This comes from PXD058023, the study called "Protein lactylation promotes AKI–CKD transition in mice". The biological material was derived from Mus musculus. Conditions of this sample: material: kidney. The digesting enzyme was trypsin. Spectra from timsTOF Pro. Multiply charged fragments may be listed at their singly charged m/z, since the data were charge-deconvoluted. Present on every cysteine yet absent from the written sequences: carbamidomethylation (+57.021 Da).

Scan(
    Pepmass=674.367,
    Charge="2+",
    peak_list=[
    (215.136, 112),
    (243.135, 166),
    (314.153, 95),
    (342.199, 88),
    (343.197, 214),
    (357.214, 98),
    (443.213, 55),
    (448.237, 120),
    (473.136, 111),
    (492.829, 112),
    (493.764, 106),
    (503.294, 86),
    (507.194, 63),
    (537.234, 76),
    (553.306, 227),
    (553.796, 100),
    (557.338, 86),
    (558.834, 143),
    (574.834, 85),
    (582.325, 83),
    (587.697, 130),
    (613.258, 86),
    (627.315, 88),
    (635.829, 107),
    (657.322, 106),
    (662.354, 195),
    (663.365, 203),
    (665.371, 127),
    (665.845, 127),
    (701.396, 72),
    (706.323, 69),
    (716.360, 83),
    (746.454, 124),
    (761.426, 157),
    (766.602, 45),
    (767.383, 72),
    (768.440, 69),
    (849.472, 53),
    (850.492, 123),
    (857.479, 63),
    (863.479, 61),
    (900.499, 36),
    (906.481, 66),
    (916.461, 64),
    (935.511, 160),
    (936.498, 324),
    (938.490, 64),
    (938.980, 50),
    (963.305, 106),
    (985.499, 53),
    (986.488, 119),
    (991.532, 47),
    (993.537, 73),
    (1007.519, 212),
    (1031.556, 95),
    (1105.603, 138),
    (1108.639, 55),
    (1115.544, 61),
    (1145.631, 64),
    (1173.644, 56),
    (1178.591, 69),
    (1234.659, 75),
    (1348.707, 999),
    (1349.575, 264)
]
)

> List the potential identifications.
IEVASSVK[hydroxyisobutyryl]LCR
Confidence in the match: strong, 90%

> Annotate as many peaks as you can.
215.136 [a2], 243.135 [b2], 342.199 [b3], 448.237 [y3], 553.306 [y9++], 662.354 [y4], 665.371 [precursor-H2O++], 665.845 [precursor-NH3++], 761.426 [y5], 900.499 [b8], 935.511 [y7], 1105.603 [y9], 1234.659 [y10]

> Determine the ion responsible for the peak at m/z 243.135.
m/z 243.135 is identified as b2, representing the first 2 residues (IE), charge 1+.

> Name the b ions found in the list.
b2, b3 and b8.